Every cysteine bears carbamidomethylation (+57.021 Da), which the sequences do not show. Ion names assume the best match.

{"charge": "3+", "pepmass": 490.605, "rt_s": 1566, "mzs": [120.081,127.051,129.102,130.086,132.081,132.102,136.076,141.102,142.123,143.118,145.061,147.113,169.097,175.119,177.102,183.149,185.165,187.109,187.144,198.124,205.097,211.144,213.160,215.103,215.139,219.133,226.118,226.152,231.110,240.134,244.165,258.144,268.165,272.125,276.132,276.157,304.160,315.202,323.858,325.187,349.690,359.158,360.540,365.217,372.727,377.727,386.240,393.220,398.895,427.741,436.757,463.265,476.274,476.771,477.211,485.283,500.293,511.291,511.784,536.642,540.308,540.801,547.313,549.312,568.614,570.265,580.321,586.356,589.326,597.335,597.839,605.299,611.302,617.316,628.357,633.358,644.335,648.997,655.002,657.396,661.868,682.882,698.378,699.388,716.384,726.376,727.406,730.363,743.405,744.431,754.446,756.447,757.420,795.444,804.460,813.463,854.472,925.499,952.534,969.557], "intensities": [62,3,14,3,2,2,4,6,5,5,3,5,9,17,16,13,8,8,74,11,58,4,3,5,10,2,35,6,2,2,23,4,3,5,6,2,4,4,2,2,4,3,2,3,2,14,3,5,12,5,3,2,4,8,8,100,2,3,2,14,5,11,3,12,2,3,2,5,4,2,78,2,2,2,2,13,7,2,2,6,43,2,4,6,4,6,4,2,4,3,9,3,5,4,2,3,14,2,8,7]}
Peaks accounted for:
* 175.119 = y1
* 372.727 = y6++
* 436.757 = y7++
* 969.557 = y8
* 485.283 = y8++
* 549.312 = y9++
* 597.839 = y10++
* 398.895 = y10+++
* 633.358 = y11++
* 661.868 = y12++
* 205.097 = b2
* 276.132 = b3
* 500.293 = y4-NH3
* 628.357 = y5-NH3
* 952.534 = y8-NH3
* 476.274 = y8-H2O++
* 476.771 = y8-NH3++
* 540.308 = y9-H2O++
* 540.801 = y9-NH3++
* 589.326 = y10-NH3++
* 177.102 = a2
* 141.102 = internal AP-CO
* 169.097 = internal AP
* 187.109 = internal SV
* 198.124 = internal PQ-CO
* 226.118 = internal PQ
* 325.187 = internal PQV
* 120.081 = immonium F
Ranked matches:
  FGAPQPQVQSVRR [very strong]
Modified residues: none | Molecular formula: C64H104N22O18 | Monoisotopic mass: 1468.7899 Da | Share of listed intensity explained: 57% | Bonds covered: 8 of 12 | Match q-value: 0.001 | Cleavage: one end was not made by the enzyme | Residues the ladder does not order: V8-R12

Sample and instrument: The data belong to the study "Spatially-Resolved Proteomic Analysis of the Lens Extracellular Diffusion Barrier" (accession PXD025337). Source species: Bos taurus. Sample conditions: material: lens cortex (laser capture microdissected). The digesting enzyme was trypsin. The mass spectrometer used was Q Exactive Plus, with HCD as the fragmentation method.